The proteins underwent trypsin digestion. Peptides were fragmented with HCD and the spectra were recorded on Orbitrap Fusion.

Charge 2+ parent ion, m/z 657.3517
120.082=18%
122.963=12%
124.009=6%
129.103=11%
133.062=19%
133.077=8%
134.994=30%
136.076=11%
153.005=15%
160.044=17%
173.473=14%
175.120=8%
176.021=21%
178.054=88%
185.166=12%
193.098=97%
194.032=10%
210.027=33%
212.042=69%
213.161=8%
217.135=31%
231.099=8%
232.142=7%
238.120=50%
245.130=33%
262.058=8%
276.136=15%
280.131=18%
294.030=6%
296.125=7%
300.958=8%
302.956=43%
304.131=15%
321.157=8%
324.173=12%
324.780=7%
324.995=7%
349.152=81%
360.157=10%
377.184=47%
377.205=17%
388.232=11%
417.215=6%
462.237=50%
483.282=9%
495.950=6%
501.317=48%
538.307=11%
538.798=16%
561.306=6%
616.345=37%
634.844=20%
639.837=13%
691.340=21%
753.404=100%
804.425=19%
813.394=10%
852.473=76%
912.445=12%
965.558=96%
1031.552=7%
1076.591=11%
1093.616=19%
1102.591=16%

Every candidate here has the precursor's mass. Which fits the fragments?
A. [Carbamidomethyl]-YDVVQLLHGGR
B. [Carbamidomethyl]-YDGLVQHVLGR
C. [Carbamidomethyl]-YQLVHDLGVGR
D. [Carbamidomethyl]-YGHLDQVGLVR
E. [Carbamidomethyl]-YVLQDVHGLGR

It's C: [Carbamidomethyl]-YQLVHDLGVGR.

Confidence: probable
Fragment annotation:
m/z 175.120: y1
m/z 232.142: y2
m/z 388.232: y4
m/z 501.317: y5
m/z 616.345: y6
m/z 753.404: y7
m/z 377.205: y7(2+)
m/z 852.473: y8
m/z 965.558: y9
m/z 483.282: y9(2+)
m/z 1093.616: y10
m/z 349.152: b2
m/z 462.237: b3
m/z 561.306: b4
m/z 813.394: b6
m/z 1076.591: y10-NH3
m/z 538.307: y10-H2O(2+)
m/z 538.798: y10-NH3(2+)
m/z 193.098: a1
m/z 321.157: a2
m/z 185.166: LV-CO internal
m/z 213.161: LV internal
m/z 136.076: imm. Y